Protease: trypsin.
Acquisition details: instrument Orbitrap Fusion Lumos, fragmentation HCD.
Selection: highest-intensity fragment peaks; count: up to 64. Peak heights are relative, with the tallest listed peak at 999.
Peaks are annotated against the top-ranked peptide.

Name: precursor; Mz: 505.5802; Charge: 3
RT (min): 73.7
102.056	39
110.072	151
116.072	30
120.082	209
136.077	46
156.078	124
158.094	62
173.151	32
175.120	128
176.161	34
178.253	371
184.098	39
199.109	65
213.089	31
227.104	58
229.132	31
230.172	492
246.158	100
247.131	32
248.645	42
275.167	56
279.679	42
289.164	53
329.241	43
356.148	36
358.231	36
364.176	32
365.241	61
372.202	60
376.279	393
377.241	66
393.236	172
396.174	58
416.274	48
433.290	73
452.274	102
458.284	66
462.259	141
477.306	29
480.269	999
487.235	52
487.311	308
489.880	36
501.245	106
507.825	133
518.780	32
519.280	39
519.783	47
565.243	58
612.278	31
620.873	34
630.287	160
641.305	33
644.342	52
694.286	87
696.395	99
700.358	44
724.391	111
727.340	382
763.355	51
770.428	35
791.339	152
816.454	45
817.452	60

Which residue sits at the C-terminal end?
Arginine, i.e. R.

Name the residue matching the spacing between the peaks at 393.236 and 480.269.
The difference is 87.033, which corresponds to serine (S), residue mass 87.032.

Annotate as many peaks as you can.
175.120 -> y1 +R, 289.164 -> y2 +N, 565.243 -> y4 +EM(ox), 694.286 -> y5 +E, 791.339 -> y6 +P, 396.174 -> y6++, 393.236 -> b1 +(tmt)-Y, 480.269 -> b2 +S, 724.391 -> b4 +PF, 158.094 -> y1-NH3, 372.202 -> y3-CH4SO, 501.245 -> y4-CH4SO, 630.287 -> y5-CH4SO, 727.340 -> y6-CH4SO, 364.176 -> y6-CH4SO++, 462.259 -> b2-H2O, 365.241 -> a1, 452.274 -> a2, 696.395 -> a4, 356.148 -> internal PEE, 102.056 -> imm E, 120.082 -> imm F, 136.077 -> imm Y, 230.172 -> whole tag

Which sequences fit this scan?
* (tmt)-YSPFPEEM(ox)NR [almost certain]

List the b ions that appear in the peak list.
b1, b2 and b4.

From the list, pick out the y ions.
y1, y2, y4, y5 and y6.

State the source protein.
UDP-N-acetylglucosamine 2-epimerase (non-hydrolyzing) (Dhaf_4822, B8FZ65), residues 128 to 137.

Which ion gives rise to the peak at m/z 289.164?
The ion y2 accounts for m/z 289.164: the last 2 residues (NR), charge 1+.